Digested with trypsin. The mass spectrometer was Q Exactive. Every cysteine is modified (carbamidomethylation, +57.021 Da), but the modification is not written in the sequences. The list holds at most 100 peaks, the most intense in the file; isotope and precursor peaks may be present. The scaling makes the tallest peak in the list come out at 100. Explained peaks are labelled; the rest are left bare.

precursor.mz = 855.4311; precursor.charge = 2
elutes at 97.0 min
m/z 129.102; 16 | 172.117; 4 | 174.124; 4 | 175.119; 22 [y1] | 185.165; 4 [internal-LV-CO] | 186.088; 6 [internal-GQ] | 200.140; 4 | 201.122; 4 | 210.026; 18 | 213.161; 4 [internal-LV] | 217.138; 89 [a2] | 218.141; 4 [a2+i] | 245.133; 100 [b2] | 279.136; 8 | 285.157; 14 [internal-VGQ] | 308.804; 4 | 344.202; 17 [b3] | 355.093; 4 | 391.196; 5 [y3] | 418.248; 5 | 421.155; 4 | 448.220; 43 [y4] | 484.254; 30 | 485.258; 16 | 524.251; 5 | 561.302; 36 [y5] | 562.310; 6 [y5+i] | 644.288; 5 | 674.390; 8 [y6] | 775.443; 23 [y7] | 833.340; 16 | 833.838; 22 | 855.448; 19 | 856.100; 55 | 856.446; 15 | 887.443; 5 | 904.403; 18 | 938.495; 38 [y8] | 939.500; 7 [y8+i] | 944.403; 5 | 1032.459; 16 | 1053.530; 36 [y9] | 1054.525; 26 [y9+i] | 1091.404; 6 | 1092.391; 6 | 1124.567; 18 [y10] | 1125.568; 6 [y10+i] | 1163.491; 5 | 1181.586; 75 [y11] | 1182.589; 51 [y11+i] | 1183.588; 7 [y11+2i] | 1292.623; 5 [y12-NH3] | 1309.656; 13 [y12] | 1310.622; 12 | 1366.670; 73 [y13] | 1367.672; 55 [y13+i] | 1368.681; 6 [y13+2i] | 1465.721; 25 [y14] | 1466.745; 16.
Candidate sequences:
  MLVGQGADYTILGSER, near certain, 99%
Cleavages seen: 13 of 15
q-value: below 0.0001
Precursor neutral mass: 1708.848 Da